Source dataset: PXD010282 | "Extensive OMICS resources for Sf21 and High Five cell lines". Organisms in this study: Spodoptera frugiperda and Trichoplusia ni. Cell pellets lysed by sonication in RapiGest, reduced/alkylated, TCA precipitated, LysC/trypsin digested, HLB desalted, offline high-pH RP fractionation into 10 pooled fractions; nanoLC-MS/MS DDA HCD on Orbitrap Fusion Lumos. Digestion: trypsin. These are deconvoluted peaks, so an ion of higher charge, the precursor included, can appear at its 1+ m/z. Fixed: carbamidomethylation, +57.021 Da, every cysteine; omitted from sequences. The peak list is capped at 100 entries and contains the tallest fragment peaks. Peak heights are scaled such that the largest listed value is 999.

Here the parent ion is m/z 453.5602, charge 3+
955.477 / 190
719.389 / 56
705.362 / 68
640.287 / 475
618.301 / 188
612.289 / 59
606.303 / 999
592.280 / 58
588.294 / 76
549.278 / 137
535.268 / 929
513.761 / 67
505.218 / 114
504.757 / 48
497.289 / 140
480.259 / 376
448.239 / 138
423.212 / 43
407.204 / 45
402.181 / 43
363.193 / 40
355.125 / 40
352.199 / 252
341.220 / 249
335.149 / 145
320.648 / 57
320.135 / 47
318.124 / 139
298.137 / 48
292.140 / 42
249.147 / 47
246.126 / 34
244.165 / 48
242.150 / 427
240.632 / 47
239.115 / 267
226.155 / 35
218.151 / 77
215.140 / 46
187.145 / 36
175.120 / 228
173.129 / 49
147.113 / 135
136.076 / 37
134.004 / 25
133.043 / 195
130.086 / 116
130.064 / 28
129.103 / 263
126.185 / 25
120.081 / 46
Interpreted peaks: 133.043 -> Imm-C(cam) | 175.120 -> y1 | 239.115 -> b2 | 240.632 -> b4²⁺ | 242.150 -> internal IQ | 318.124 -> y2-NH3 | 320.648 -> b5²⁺ | 335.149 -> y2 | 352.199 -> b3 | 402.181 -> internal IQC | 448.239 -> y3 | 480.259 -> b4 | 535.268 -> y4 | 588.294 -> y5-H2O | 606.303 -> y5 | 640.287 -> b5 | 719.389 -> y6
Peptide call: THIQCIASICR
Assignment confidence: 99%
Modifications: only the fixed ones
Formula: C55H95N19O17S2
Monoisotopic mass: 1357.6595 Da
Intensity explained: 64%
Residues whose order the peaks leave open: T1-H2